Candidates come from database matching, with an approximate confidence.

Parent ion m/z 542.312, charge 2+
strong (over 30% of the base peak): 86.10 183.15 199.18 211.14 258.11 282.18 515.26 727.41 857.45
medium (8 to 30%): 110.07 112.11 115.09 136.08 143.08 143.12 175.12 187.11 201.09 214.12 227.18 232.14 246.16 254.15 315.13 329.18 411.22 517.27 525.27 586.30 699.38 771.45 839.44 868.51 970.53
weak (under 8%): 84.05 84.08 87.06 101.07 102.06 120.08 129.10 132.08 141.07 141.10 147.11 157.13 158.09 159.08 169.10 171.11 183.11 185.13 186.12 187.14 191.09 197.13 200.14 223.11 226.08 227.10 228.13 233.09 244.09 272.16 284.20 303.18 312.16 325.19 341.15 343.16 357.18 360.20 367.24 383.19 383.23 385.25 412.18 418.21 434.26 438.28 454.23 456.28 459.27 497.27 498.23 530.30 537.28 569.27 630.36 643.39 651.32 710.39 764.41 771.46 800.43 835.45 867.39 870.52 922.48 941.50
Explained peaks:
mz,ion
84.05,E-H2O immonium
86.10,L/I immonium
102.06,E immonium
158.09,y1-NH3+
175.12,y1+
199.18,a2+
226.08,internal-GEG-H2O
227.18,b2+
232.14,y2+
244.09,internal-GEG
254.15,internal-LGT-H2O
272.16,internal-LGT
282.18,internal-LAP
284.20,b3+
341.15,internal-PGEG
367.24,b4-H2O+
383.23,internal-TLAP
385.25,b4+
418.21,y4+
498.23,y5-NH3+
515.26,y5+
569.27,y6-NH3+
586.30,y6+
699.38,y7+
800.43,y8+
839.44,y9-H2O+
857.45,y9+
970.53,y10+
Sequence: ILGTLAPGEGR
Est. probability: 0.99
Next best: nothing close
Formula: C47H82N14O15 | Cleavages seen: 9 of 10 | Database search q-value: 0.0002 | Source protein: Chromosome-partitioning protein ParB (parB, A0ABY3Z295) | Residues: 343-353 | Observed mass: 1082.609 Da | Residues the ladder does not order: G8-E9

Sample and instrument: The origin of the sample is Streptomyces rimosus subsp. rimosus. The proteins were cleaved with trypsin. Instrument of acquisition: Q Exactive HF. These are deconvoluted peaks, so an ion of higher charge, the precursor included, can appear at its 1+ m/z.